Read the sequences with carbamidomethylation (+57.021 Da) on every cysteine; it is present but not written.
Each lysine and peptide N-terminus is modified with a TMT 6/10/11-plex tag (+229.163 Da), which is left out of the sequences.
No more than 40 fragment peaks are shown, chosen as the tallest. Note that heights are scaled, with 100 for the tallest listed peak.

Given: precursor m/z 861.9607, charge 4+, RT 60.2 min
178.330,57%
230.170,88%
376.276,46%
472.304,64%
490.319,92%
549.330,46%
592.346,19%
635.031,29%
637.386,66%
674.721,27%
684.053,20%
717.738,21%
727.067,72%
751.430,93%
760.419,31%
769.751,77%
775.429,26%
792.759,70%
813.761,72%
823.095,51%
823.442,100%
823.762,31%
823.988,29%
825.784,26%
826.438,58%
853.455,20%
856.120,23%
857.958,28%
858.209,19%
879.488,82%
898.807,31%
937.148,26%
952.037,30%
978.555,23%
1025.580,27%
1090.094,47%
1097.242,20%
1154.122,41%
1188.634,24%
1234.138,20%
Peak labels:
ion	m/z
y1 +K	376.276
y2 +N	490.319
y3 +F	637.386
y4 +N	751.430
y5 +Q	879.488
y6 +V	978.555
b5++	472.304
b9+++	549.330
b10+++ +E	592.346
b11++ +Q	952.037
b11+++	635.031
b12++ +F	1025.580
b12+++	684.053
b13++ +E	1090.094
b13+++	727.067
b14++ +Q	1154.122
b14+++	769.751
b15++ +C	1234.138
b15+++	823.095
b16+++ +V	856.120
b17+++ +Q	898.807
whole tag	230.170
Best match: LGKADETKDEQFEQCVQNFNK, 99%
Modifications: only the fixed ones
Calculated mass: 3443.8166 Da
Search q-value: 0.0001
Order not fixed by the main ion series: L1-D5, E6-D9

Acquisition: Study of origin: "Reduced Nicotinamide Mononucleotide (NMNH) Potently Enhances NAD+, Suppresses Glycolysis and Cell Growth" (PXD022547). The sample originates from Homo sapiens. Recorded for this sample: material: cultured cells. Enzyme: trypsin. Spectra were acquired by HCD fragmentation; the instrument was Orbitrap Fusion Lumos.